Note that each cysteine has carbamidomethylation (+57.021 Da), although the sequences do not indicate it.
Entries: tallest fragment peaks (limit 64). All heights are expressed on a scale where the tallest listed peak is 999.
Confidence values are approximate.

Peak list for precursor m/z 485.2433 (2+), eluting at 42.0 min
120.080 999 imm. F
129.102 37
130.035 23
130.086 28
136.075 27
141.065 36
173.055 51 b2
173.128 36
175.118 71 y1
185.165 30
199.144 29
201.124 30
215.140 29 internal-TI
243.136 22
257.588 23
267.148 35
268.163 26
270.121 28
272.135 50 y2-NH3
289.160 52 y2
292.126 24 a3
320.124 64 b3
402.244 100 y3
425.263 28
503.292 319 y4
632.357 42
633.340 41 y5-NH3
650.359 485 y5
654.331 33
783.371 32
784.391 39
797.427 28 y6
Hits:
  DGFFTINR	secure, 99%
Calculated monoisotopic mass: 968.4716 Da
Explained intensity: 80%
Bond coverage: 6 of 7
Species: Caenorhabditis elegans
Neutral mass: 968.472 Da

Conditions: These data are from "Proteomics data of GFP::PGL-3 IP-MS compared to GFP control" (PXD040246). Sample from Caenorhabditis elegans. Experimental condition: material: embryos; treatment: heat stress (26 °C); extract: GFP-Trap immunoprecipitation. Digestion of the proteins employed trypsin. Mass spectrometer: Orbitrap Exploris 480. Fragmentation method: HCD.